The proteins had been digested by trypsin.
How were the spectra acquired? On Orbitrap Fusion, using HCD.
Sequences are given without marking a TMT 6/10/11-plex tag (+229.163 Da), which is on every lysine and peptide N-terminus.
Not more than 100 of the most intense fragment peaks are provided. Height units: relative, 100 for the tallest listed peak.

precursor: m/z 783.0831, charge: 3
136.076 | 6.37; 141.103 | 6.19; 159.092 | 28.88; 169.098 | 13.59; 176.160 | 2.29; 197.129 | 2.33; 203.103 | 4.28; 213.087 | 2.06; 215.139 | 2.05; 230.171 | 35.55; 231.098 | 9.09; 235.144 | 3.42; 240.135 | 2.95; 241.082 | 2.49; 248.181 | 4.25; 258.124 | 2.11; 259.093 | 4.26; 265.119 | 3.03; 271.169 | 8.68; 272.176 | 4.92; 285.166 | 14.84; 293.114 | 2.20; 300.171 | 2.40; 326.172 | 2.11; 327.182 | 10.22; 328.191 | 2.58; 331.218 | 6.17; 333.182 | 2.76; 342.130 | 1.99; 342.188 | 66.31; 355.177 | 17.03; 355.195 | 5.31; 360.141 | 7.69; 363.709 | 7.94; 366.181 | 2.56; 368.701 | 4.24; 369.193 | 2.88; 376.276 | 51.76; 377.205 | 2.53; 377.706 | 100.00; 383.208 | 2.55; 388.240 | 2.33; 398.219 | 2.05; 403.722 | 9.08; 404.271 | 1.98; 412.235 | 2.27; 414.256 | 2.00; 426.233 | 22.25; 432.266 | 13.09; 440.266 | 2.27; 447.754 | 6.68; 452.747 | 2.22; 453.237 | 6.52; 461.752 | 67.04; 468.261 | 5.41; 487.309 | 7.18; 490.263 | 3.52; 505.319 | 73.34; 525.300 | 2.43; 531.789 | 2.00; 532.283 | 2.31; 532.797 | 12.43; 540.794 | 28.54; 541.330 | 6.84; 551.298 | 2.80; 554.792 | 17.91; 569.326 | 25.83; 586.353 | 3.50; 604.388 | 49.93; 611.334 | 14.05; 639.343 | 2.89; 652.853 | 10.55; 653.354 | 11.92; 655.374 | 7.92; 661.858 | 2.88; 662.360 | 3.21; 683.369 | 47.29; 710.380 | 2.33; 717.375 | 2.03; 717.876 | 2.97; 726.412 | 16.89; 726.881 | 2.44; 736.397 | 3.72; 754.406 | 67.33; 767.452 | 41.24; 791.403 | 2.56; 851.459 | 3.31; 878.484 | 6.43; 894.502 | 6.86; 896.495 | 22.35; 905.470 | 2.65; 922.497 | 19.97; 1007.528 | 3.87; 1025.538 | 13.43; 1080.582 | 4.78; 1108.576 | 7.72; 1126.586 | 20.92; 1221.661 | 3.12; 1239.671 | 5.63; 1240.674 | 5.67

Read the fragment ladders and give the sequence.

Precursor record: m/z 783.0831 | charge 3+ | neutral mass 2346.227 Da.

The y ladder begins at 19.018 (water plus a proton) and is read from the C-terminus:
y1 376.276: +357.258 = K(+229.16)
y2 505.319: +129.043 = E
y3 604.388: +99.069 = V
y4 767.452: +163.064 = Y
y5 896.495: +129.043 = E
y6 1025.538: +129.043 = E
y7 1126.586: +101.048 = T
y8 1239.671: +113.085 = L/I
Going from the last y ion to the whole peptide (MH+): 1107.56 = residues left unassigned

b ladder as read from the N-terminus, with a proton (1.007) as the base:
b1 331.218: +330.211 = T with the terminal +229.16
b2 432.266: +101.048 = T
b3 569.326: +137.060 = H
b4 683.369: +114.043 = N
b5 754.406: +71.037 = A
b6 851.459: +97.053 = P
b7 922.497: +71.038 = A
b8 1108.576: +186.079 = W
b9 1221.661: +113.085 = L/I

The spectrum matches TTHNAPAWLTEEYVEK, whose calculated mass is 2346.226 Da. The mass differences alone cannot distinguish L from I.

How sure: very strong, 99%
Fragment ions:
b(5)++: 377.706
y(2): 505.319
b(5): 754.406
b(7)++: 461.752
b(4)++: 342.188
y(1): 376.276
y(3): 604.388
b(4): 683.369
y(4): 767.452
tag ion: 230.171
Imm-W: 159.092
b(3): 569.326
y(5): 896.495
b(6)++: 426.233
y(7): 1126.586
b(7): 922.497
b(8)++: 554.792
internal PAW: 355.177
a(5): 726.412
b(3)++: 285.166
b(9)++: 611.334
internal AP: 169.098
y(6): 1025.538
b(2): 432.266
b(10)-H2O++ isotope: 653.354
b(10)-H2O++: 652.853
internal TE: 231.098
a(4): 655.374
b(8): 1108.576
internal TEE: 360.141
y(2)-H2O: 487.309
a(7): 894.502
a(3): 541.330
b(7)-NH3++: 453.237
y(5)-H2O: 878.484
Imm-Y: 136.076
internal AP-CO: 141.103
b(1): 331.218
y(8) isotope: 1240.674
y(8): 1239.671
internal PAWL: 468.261
internal WL-CO: 272.176
a(8): 1080.582
internal TE-CO: 203.103
internal EE: 259.093
b(5)-H2O++: 368.701
y(6)-H2O: 1007.528
b(5)-H2O: 736.397
b(6): 851.459
b(10)++ isotope: 662.360
b(9): 1221.661
internal EY-CO: 265.119
b(11)-H2O++ isotope: 717.876
internal APA: 240.135
b(10)++: 661.858
b(5)-NH3++: 369.193
b(4)-H2O++: 333.182
b(7)-NH3: 905.470
internal EE-H2O: 241.082
internal WL: 300.171
internal LT-H2O: 197.129
b(7)-H2O++: 452.747
internal EY: 293.114
internal AW: 258.124
internal TE-H2O: 213.087
internal LT: 215.139
b(11)-H2O++: 717.375
b(2)-H2O: 414.256
internal TEE-H2O: 342.130
a(2): 404.271